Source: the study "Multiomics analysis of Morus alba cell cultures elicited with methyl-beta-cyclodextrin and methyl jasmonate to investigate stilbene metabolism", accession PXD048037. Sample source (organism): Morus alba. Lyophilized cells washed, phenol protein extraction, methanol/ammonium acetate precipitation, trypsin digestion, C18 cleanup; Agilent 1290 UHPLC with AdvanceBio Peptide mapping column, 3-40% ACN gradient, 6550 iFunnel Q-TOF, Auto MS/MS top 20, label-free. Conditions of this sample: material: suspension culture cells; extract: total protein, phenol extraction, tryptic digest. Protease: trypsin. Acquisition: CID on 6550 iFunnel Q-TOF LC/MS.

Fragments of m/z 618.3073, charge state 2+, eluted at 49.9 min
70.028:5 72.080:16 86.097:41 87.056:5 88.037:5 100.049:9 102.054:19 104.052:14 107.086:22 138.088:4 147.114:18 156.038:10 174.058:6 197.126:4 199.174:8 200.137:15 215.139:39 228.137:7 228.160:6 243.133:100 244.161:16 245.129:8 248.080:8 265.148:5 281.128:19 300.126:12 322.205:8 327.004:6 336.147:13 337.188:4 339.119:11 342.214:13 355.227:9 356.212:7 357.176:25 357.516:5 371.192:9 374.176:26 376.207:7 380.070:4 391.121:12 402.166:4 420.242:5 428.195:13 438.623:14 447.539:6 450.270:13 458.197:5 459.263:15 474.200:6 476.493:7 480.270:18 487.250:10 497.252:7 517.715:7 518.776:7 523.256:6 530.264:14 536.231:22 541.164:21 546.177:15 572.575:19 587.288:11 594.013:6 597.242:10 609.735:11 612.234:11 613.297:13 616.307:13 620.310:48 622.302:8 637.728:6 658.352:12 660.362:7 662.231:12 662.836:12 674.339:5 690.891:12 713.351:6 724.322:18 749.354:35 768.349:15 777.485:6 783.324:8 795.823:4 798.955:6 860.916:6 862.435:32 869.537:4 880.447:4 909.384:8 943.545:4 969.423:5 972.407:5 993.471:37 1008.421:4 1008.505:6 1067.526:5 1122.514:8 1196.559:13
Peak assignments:
72.080	immonium V
86.097	immonium L/I
102.054	immonium E
104.052	immonium M
147.114	y1
215.139	a2
243.133	b2
374.176	b3
420.242	y4
459.263	a4
474.200	internal-PCSSV
487.250	b4
523.256	y5
616.307	b5
620.310	y6
713.351	b6
749.354	y7
862.435	y8
972.407	b9-H2O
993.471	y9
1122.514	y10
Proposed sequence: LEMLEPCSSVK, very high, 99%
Modifications: none
Mass error: +5.1 ppm
Share of listed intensity explained: 40%
Bonds covered: 8 of 10
Protein: Cysteine synthase (L484_006184, W9QVD8)
Position in protein: 39-49
Observed mass: 1234.600 Da